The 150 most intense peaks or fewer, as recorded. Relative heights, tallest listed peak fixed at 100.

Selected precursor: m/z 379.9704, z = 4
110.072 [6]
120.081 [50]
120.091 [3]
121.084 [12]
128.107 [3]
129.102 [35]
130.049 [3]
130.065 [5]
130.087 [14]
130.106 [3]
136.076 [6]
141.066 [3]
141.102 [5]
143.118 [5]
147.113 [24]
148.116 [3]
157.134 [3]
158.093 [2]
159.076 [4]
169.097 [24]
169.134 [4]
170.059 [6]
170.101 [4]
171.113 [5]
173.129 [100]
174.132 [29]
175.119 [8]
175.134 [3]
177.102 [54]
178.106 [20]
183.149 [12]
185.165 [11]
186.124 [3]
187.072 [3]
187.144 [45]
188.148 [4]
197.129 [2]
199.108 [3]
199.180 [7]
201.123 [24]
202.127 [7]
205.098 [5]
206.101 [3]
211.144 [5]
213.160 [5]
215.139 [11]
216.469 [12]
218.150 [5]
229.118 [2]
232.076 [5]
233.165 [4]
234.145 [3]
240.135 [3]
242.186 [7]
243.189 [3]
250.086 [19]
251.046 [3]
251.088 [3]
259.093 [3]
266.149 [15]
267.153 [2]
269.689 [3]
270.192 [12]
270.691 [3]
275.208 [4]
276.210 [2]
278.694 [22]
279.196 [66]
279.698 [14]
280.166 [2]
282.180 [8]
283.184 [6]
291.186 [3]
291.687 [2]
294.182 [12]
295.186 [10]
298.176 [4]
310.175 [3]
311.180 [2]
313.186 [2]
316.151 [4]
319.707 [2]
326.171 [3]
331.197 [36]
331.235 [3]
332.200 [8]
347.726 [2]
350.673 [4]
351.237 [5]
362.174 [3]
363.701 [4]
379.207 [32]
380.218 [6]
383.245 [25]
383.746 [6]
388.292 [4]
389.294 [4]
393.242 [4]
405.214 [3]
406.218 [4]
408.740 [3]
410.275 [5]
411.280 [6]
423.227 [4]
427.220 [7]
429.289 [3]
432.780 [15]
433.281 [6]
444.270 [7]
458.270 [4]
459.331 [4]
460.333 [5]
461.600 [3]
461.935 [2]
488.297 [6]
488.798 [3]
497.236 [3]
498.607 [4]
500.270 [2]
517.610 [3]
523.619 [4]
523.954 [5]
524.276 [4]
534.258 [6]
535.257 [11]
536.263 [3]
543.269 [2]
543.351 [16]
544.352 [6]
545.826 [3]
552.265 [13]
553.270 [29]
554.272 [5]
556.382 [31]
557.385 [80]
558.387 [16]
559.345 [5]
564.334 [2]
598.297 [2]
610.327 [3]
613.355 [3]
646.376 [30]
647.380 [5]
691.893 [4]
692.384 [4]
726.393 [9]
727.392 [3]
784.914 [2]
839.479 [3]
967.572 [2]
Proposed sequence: TPVEPEVAIHRIR, 90%
PTMs: none
Formula: C67H113N21O19
Monoisotopic mass: 1515.8522 Da
Precursor error: +0.2 ppm
Share of listed intensity explained: 9%
Cleavages seen: 9 of 12
Source protein: Small ribosomal subunit protein uS10 (Rps20, P60867)
Residues: 9-21
Measured neutral mass: 1515.852 Da
Residues whose order the peaks leave open: T1-P2, H10-I12
Peak identities: Imm-H (110.072), y1-NH3 (158.093), a2 (171.113), y1 (175.119), b2 (199.108), y2-H2O (270.192), b3-H2O (280.166), y4²⁺ (291.186), y4²⁺ 13C (291.687), b3 (298.176), y5²⁺ (347.726), y6²⁺ (383.245), y6²⁺ 13C (383.746), b4 (427.220), y7²⁺ (432.780), y7²⁺ 13C (433.281), y8-H2O²⁺ (488.297), y8-H2O²⁺ 13C (488.798), b5 (524.276), y9²⁺ (545.826), y4-NH3 (564.334)

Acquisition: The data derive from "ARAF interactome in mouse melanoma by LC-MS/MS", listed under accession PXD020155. Material from Mus musculus was analysed. Sample conditions: strain: NRAS-mutated mouse melanoma cells; material: cultured melanoma cells; medium: HAM F-12 with 10% fetal bovine serum; extract: anti-ARAF immunoprecipitation, on-bead tryptic digest. Protease for the digest: trypsin. Peptides were fragmented with HCD and the spectra were recorded on Q Exactive HF-X.